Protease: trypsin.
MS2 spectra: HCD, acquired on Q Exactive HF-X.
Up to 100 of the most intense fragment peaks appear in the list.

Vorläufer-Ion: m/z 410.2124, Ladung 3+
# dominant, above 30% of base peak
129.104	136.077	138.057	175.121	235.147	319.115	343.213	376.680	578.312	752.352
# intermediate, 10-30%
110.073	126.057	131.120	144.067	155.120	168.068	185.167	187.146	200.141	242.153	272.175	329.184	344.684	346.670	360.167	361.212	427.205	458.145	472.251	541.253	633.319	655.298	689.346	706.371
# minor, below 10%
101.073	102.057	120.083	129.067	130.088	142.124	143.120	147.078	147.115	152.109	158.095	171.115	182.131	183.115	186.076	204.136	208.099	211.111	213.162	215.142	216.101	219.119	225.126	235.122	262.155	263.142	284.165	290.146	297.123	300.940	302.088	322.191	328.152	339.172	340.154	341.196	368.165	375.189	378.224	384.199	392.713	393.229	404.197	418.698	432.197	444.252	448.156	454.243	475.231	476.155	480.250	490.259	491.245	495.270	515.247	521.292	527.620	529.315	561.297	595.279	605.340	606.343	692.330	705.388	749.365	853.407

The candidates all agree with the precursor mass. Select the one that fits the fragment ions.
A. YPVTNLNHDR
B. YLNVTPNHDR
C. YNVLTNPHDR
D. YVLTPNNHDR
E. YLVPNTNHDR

D
Count of matched b and y ions: 4 for A, 5 for B, 4 for C, 10 for D and 5 for E.

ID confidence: 99%
Annotation: imm(Y) = 136.08, y6^2+ = 376.68, a2 = 235.15, y6 = 752.35, y1 = 175.12, y3 = 427.21, imm(H) = 110.07, y5 = 655.30, y4 = 541.25, y6-NH3^2+ = 368.17, b2 = 263.14, y8-NH3^2+ = 475.23, y5^2+ = 328.15, y2 = 290.15, y1-NH3 = 158.10, y7 = 853.41